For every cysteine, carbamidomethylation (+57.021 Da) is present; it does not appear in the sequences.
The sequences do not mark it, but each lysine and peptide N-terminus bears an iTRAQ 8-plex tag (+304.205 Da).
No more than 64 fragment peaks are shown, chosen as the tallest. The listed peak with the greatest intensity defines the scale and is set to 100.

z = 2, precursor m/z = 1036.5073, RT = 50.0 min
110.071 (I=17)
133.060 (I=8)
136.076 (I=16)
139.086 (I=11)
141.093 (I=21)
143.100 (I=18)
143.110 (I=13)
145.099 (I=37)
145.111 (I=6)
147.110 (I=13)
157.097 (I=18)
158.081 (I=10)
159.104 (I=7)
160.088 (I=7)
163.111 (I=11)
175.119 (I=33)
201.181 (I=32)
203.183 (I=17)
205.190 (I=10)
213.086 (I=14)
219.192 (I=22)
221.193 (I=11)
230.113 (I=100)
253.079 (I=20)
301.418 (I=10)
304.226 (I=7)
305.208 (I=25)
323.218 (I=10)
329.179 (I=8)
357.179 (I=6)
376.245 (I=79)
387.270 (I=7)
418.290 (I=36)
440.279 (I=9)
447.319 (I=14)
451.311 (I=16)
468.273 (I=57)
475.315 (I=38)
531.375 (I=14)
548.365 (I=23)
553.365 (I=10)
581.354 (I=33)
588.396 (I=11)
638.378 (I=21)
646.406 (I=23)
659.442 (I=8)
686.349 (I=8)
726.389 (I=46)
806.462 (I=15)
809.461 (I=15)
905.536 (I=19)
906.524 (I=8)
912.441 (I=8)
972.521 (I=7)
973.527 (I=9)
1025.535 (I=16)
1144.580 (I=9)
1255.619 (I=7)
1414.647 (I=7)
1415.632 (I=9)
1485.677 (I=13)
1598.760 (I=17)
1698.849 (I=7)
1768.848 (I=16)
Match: IIDYYGDNQDEIVPN (prob. 99%)
Molecular formula: C85[13C]7H138N21[15N]O32; Monoisotopic mass: 2071.0053 Da; Precursor error: -2.5 ppm; Share of listed intensity explained: 24%; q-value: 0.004; Protein: Alpha-galactosidase (C7M84_017177, A0A423SKV4); Protein positions: 232-246; Measured neutral mass: 2071.000 Da; Residues whose order the peaks leave open: G6-D7, N8-Q9, D10-I12
Identified fragments: 133.06 [y1]; 136.08 [immonium Y]; 213.09 [y2-NH3]; 230.11 [y2]; 305.21 [whole tag]; 329.18 [y3]; 418.29 [b1]; 531.38 [b2]; 646.41 [b3]; 686.35 [y6]; 809.46 [b4]; 972.52 [b5]; 1144.58 [b7]

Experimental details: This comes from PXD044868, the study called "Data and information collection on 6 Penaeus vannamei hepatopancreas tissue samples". Sample origin: Penaeus vannamei. Recorded for this sample: material: hepatopancreas; treatment: white spot syndrome virus infection; time: 12 h post infection. Proteins were subjected to digestion with trypsin. Acquisition was done on Q Exactive HF.